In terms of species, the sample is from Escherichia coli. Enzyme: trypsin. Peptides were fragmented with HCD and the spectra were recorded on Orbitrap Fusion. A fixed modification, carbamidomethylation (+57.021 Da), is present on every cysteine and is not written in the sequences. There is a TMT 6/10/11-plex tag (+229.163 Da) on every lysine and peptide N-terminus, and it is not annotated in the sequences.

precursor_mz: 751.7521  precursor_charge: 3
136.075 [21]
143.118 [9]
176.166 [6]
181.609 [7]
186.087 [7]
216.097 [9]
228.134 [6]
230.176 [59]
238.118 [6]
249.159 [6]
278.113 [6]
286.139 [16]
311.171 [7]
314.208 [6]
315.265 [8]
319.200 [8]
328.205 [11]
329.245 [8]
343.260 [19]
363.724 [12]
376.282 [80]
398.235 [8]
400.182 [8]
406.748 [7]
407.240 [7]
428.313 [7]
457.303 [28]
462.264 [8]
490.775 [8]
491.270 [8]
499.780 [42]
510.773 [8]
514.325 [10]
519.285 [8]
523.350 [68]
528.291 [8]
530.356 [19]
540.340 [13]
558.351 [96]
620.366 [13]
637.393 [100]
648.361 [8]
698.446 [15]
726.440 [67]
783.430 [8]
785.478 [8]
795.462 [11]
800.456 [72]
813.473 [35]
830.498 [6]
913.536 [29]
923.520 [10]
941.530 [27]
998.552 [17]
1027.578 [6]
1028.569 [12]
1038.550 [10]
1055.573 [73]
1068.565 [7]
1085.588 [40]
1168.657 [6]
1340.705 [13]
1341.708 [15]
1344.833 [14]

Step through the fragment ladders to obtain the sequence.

Taking the precursor at m/z 751.7521 with its charge of 3+, we get a neutral mass of 2252.234 Da.

The y ladder begins at 19.018 (water plus a proton) and is read from the C-terminus:
y1 376.282: +357.264 = K(+229.16)
y2 523.350: +147.068 = F
y3 637.393: +114.043 = N
y4 800.456: +163.063 = Y
y5 913.536: +113.080 = L/I
y6 1028.569: +115.033 = D
y7 1085.588: +57.019 = G
Spacing between the final y ion and MH+: 1167.65 = a stretch that the mass alone does not identify

b series from the N-terminal end, starting value H+ (1.007):
b1 343.260: +342.253 = L/I with the terminal +229.16
b2 457.303: +114.043 = N
b3 558.351: +101.048 = T
b5 726.440: +168.089 = tentatively A + P, order unknown
b6 813.473: +87.033 = S
b7 941.530: +128.057 = Q
b8 998.552: +57.022 = G
b9 1055.573: +57.021 = G
b10 1168.657: +113.084 = L/I
b12 1340.705: +172.048 = tentatively D + G, order unknown

Sequence with mass gaps: LNT(168.089 Da)SQGGLGDLYNFK. Mass does not tell L from I, so L stands for either.

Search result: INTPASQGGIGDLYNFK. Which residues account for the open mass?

PA weighs 168.090, for the gap of 168.089.
The whole peptide comes to 2252.221 Da, against 2252.234 measured.

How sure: 0.99
Marked peaks: 136.075 immonium Y, 186.087 internal-QG, 216.097 internal-NT, 228.134 internal-GGI, 278.113 internal-YN, 286.139 internal-IGD, 315.265 a1, 319.200 y3++, 343.260 b1, 376.282 y1, 457.303 b2, 523.350 y2, 530.356 a3, 540.340 b3-H2O, 558.351 b3, 620.366 y3-NH3, 637.393 y3, 648.361 y10-NH3++, 698.446 a5, 726.440 b5, 783.430 y4-NH3, 785.478 a6, 795.462 b6-H2O, 800.456 y4, 813.473 b6, 913.536 y5, 923.520 b7-H2O, 941.530 b7, 998.552 b8, 1027.578 a9, 1028.569 y6, 1038.550 b9-NH3, 1055.573 b9, 1068.565 y7-NH3, 1085.588 y7, 1168.657 b10, 1340.705 b12, 1341.708 b12 iso1